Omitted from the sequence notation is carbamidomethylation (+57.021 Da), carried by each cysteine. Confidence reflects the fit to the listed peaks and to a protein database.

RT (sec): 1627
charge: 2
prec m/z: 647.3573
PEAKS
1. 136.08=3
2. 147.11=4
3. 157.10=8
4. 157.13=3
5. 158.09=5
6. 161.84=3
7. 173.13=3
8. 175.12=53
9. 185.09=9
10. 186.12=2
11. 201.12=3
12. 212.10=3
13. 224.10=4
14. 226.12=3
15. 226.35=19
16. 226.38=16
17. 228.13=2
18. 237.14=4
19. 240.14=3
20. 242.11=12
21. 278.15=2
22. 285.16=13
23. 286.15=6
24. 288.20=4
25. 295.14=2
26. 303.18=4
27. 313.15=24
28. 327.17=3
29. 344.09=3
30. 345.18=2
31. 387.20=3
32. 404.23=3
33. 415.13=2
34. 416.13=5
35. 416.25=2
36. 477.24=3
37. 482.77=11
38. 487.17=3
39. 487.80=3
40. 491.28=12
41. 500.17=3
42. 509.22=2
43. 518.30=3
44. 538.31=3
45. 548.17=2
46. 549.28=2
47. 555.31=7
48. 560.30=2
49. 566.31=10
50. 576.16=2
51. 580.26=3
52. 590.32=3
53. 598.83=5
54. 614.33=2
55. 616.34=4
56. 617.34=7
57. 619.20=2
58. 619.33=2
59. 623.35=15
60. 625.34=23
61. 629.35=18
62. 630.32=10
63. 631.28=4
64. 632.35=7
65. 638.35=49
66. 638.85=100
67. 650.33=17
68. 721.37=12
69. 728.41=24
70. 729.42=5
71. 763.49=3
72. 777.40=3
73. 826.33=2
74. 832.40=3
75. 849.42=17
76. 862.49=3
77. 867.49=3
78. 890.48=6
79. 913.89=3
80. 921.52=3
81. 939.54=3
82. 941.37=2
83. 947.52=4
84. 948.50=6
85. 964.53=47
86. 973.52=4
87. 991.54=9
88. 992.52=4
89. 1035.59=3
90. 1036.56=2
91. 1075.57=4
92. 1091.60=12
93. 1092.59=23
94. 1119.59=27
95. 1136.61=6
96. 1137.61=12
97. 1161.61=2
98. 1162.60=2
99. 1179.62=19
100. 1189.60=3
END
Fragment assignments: 175.12 is y1; 303.18 is y2; 404.23 is y3; 728.41 is y6; 491.28 is y8²⁺; 555.31 is y10²⁺; 598.83 is y11²⁺; 185.09 is b2; 242.11 is b3; 313.15 is b4; 566.31 is b6; 777.40 is b8; 890.48 is b9; 991.54 is b10; 1119.59 is b11; 560.30 is b11²⁺; 158.09 is y1-NH3; 286.15 is y2-NH3; 387.20 is y3-NH3; 614.33 is y5-NH3; 964.53 is y8-NH3; 482.77 is y8-NH3²⁺; 1091.60 is y10-H2O; 1092.59 is y10-NH3; 1179.62 is y11-NH3; 590.32 is y11-NH3²⁺; 224.10 is b3-H2O; 295.14 is b4-H2O; 549.28 is b6-NH3; 973.52 is b10-H2O; 157.10 is a2; 285.16 is a4; 538.31 is a6; 862.49 is a9; 638.35 is prec-H2O²⁺; 638.85 is prec-NH3²⁺; 212.10 is internal-PN; 226.12 is internal-GAP; 228.13 is internal-NL
Possible identities:
- PSGAPRPNLTQR: confident
Species: Homo sapiens
Stretches of unproven order: P5-R6, P7-N8

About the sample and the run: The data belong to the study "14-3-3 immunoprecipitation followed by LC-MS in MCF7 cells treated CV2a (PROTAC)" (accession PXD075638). Biological source: Homo sapiens. The sample: strain: MCF7; material: cells; extract: pan-14-3-3 immunoprecipitation. Proteolysis was carried out with trypsin. Peptides were fragmented with HCD and the spectra were recorded on Orbitrap Exploris 480.